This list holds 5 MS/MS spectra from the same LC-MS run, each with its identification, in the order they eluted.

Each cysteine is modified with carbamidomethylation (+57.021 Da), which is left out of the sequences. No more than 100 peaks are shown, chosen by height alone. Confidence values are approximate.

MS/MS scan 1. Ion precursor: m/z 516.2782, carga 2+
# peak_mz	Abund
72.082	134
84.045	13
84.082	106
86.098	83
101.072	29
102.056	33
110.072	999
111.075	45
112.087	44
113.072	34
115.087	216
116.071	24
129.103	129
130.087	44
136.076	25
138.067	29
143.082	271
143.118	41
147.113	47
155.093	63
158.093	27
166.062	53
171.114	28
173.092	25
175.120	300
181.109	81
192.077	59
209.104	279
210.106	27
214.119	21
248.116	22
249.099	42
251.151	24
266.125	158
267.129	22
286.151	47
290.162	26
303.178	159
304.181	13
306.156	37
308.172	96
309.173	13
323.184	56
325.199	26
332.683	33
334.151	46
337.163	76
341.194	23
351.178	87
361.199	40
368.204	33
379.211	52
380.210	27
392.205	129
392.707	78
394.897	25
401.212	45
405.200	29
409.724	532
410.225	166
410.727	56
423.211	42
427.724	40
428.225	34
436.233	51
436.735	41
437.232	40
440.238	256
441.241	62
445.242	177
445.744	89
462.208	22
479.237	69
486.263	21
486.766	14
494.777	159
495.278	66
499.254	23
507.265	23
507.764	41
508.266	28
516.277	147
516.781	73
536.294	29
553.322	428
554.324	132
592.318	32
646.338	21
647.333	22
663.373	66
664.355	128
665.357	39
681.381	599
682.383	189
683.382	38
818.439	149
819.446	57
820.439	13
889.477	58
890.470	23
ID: [Carbamyl]-VAHQLHQR
Certainty: 99%
Modified residues: carbamylation on the N-terminus | Protein: Sushi domain-containing protein 2 (SUSD2, Q9UGT4) | Taxon: Homo sapiens | Order not shown by the fragments: none
Marked peaks: 72.082 imm. V, 84.045 imm. Q-NH3, 86.098 imm. L/I, 101.072 imm. Q, 110.072 imm. H, 111.075 imm. H+i, 112.087 imm. R-NH3, 115.087 a1, 143.082 b1, 158.093 y1-NH3, 175.120 y1, 181.109 internal AH-CO, 209.104 internal AH, 210.106 internal AH+i, 214.119 b2, 251.151 internal LH, 266.125 internal HQ, 267.129 internal HQ+i, 286.151 y2-NH3, 303.178 y2, 304.181 y2+i, 323.184 a3, 332.683 y5-NH3²⁺, 337.163 internal AHQ, 341.194 y5²⁺, 351.178 b3, 379.211 internal HQL, 401.212 y6-NH3²⁺, 409.724 y6²⁺, 410.225 y6²⁺+i, 410.727 y6²⁺+2i, 423.211 y3-NH3, 440.238 y3, 441.241 y3+i, 445.242 y7²⁺, 445.744 y7²⁺+i, 462.208 b4-NH3, 479.237 b4, 507.764 precursor-NH3²⁺, 508.266 precursor-NH3²⁺+i, 516.277 precursor²⁺, 516.781 precursor²⁺+i, 536.294 y4-NH3, 553.322 y4, 554.324 y4+i, 592.318 b5, 664.355 y5-NH3, 665.357 y5-NH3+i, 681.381 y5, 682.383 y5+i, 683.382 y5+2i, 818.439 y6, 819.446 y6+i, 889.477 y7

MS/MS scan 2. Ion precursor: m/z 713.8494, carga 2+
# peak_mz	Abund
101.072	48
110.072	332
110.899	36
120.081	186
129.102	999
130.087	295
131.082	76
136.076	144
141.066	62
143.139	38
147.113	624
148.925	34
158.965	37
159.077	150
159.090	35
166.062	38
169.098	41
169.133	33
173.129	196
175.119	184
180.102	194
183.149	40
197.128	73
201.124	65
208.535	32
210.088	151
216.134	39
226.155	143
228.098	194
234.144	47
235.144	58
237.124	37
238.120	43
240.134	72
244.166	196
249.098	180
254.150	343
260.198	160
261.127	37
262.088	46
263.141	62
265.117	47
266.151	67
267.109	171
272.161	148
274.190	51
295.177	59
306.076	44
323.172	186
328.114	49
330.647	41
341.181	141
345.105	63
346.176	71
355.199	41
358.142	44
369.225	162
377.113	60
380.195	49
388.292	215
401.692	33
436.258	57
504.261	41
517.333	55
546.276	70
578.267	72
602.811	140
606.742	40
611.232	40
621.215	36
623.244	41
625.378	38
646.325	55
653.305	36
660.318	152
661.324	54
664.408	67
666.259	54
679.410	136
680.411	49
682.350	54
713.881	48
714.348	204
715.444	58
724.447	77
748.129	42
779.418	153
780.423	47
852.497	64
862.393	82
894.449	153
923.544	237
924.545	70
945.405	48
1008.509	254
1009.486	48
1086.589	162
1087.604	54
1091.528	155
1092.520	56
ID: ASLM[Oxidation]NDDFEKIK
Certainty: 99%
Modified residues: oxidation on M4 | Protein: Protein kinase C and casein kinase substrate in neurons protein 2 (PACSIN2, Q9UNF0) | Taxon: Homo sapiens | Order not shown by the fragments: A1-S2
Marked peaks: 120.081 imm. F, 129.102 y1-H2O, 130.087 y1-NH3, 131.082 a2, 141.066 b2-H2O, 147.113 y1, 159.077 b2, 244.166 a3, 254.150 b3-H2O, 260.198 y2, 272.161 b3, 345.105 internal NDD, 355.199 b4-CH4SO, 377.113 internal M[Oxidation]ND, 388.292 y3, 517.333 y4, 546.276 y9-CH4SO²⁺, 578.267 y9²⁺, 664.408 y5, 779.418 y6, 780.423 y6+i, 894.449 y7, 1008.509 y8

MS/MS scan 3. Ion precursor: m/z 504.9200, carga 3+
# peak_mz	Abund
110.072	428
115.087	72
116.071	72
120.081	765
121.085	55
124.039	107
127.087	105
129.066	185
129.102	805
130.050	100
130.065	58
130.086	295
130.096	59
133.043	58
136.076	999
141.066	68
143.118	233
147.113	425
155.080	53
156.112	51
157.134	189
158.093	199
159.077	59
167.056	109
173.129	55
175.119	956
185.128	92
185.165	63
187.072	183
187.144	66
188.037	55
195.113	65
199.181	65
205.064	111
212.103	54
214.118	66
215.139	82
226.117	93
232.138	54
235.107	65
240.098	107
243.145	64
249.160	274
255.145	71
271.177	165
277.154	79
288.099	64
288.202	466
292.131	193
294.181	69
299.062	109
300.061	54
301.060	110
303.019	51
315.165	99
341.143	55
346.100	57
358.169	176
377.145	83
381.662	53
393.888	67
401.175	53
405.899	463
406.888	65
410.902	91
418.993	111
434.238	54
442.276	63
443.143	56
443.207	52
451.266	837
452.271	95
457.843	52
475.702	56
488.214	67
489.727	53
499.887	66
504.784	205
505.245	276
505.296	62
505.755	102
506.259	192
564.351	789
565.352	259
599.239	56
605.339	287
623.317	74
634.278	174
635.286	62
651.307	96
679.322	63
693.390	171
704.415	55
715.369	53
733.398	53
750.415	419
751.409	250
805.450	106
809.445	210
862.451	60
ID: KNDFEQGELYLR selected as M+1
Certainty: 90%
Modified residues: none | Protein: Serine beta-lactamase-like protein LACTB, mitochondrial (LACTB, P83111) | Taxon: Homo sapiens | Order not shown by the fragments: K1-N2, F4-E5
Marked peaks: 120.081 imm. F, 121.085 imm. F+i, 136.076 imm. Y, 158.093 y1-NH3, 159.077 internal GE-CO, 175.119 y1, 187.072 internal GE, 226.117 b2-NH3, 243.145 b2, 249.160 internal LY-CO, 271.177 y2-NH3, 277.154 internal LY, 288.202 y2, 341.143 b3-NH3, 358.169 b3, 377.145 internal NDF, 401.175 b7-H2O²⁺, 434.238 y3-NH3, 451.266 y3, 452.271 y3+i, 488.214 b4-NH3, 564.351 y4, 565.352 y4+i, 634.278 b5, 635.286 b5+i, 693.390 y5, 750.415 y6

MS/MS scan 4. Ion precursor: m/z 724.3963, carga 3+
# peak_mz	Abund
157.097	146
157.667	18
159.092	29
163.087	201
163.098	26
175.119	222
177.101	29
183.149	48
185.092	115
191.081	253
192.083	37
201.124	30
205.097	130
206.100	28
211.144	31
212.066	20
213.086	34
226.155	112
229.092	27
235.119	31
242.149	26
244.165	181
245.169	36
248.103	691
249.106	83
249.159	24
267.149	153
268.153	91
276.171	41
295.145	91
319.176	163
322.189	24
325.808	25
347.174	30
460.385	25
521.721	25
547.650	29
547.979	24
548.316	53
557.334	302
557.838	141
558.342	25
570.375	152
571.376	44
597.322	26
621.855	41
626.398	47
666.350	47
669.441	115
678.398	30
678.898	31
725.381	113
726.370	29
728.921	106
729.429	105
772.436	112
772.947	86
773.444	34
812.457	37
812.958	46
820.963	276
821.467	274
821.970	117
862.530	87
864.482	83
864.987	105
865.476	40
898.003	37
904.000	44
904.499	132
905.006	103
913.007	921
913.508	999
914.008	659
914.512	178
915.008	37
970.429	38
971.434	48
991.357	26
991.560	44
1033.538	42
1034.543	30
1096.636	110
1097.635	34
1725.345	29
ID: [Carbamyl]-FGVPSPSTLEPHPRPLLQR
Certainty: 99%
Modified residues: carbamylation on the N-terminus | Order not shown by the fragments: P11-R14, P15-Q18
Marked peaks: 157.097 internal GV, 163.087 a1, 175.119 y1, 183.149 internal PL-CO, 185.092 internal PS, 191.081 b1, 192.083 b1+i, 211.144 internal PL, 235.119 internal PH, 242.149 internal LQ, 248.103 b2, 249.106 b2+i, 319.176 a3, 347.174 b3, 557.334 y9²⁺, 557.838 y9²⁺+i, 558.342 y9²⁺+2i, 621.855 y10²⁺, 626.398 y5, 678.398 y11²⁺, 678.898 y11²⁺+i, 728.921 y12²⁺, 729.429 y12²⁺+i, 772.436 y13²⁺, 812.457 y14-NH3²⁺, 812.958 y14-NH3²⁺+i, 820.963 y14²⁺, 821.467 y14²⁺+i, 821.970 y14²⁺+2i, 862.530 y7-NH3, 864.482 y15²⁺, 864.987 y15²⁺+i, 904.000 y16-H2O²⁺, 904.499 y16-NH3²⁺, 905.006 y16-NH3²⁺+i, 913.007 y16²⁺, 913.508 y16²⁺+i, 914.008 y16²⁺+2i, 914.512 y16²⁺+3i, 1096.636 y9-NH3, 1097.635 y9-NH3+i

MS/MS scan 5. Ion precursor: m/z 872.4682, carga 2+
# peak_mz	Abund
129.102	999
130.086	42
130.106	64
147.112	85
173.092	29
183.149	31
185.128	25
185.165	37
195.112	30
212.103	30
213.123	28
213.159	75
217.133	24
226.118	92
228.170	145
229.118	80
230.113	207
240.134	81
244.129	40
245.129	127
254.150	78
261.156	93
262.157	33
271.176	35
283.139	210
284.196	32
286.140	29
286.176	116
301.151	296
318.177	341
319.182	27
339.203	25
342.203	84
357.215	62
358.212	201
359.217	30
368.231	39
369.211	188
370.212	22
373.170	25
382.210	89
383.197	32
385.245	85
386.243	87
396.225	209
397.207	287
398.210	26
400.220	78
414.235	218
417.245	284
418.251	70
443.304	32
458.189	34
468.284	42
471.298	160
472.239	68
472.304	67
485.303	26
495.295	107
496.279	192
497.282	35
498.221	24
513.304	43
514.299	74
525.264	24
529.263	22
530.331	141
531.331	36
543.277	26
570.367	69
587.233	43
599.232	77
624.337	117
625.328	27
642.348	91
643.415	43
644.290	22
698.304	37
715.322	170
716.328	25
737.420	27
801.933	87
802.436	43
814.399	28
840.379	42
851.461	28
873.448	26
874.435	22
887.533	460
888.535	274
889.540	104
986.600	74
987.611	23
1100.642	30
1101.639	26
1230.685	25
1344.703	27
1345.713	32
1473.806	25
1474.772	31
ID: [Carbamyl]-VKEDENVPFLLVGNK
Certainty: 99%
Modified residues: carbamylation on the N-terminus | Protein: Ras-related protein Ral-A (RALA, P11233) | Taxon: Homo sapiens | Order not shown by the fragments: V1-K2, D4-E5, P8-F9
Marked peaks: 129.102 y1-H2O, 130.086 y1-NH3, 130.106 y1-H2O+i, 147.112 y1, 244.129 y2-NH3, 254.150 b2-NH3, 261.156 y2, 262.157 y2+i, 271.176 b2, 301.151 y3-NH3, 318.177 y3, 319.182 y3+i, 358.212 internal PFL, 359.217 internal PFL+i, 373.170 internal KED, 382.210 b3-H2O, 383.197 b3-NH3, 400.220 b3, 417.245 y4, 418.251 y4+i, 458.189 internal DENV, 471.298 internal PFLL, 472.304 internal PFLL+i, 498.221 b4-NH3, 513.304 y5-NH3, 530.331 y5, 531.331 y5+i, 570.367 internal PFLLV, 643.415 y6, 644.290 b5, 840.379 b7-NH3, 887.533 y8, 888.535 y8+i, 889.540 y8+2i, 986.600 y9, 987.611 y9+i, 1100.642 y10, 1101.639 y10+i, 1344.703 y12, 1345.713 y12+i

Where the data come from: In terms of species, the sample is from Homo sapiens. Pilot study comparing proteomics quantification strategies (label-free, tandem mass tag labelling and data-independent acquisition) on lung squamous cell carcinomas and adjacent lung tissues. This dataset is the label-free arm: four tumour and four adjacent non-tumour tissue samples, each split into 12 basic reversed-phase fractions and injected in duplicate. Sample details: material: lung tissue; clinical group: adjacent non-tumor lung; method: label-free LC-MS/MS, Q Exactive, basic reversed-phase fractionation; fraction: bRPLC fraction 07. Proteolytic enzyme: trypsin. Ions fragmented via HCD.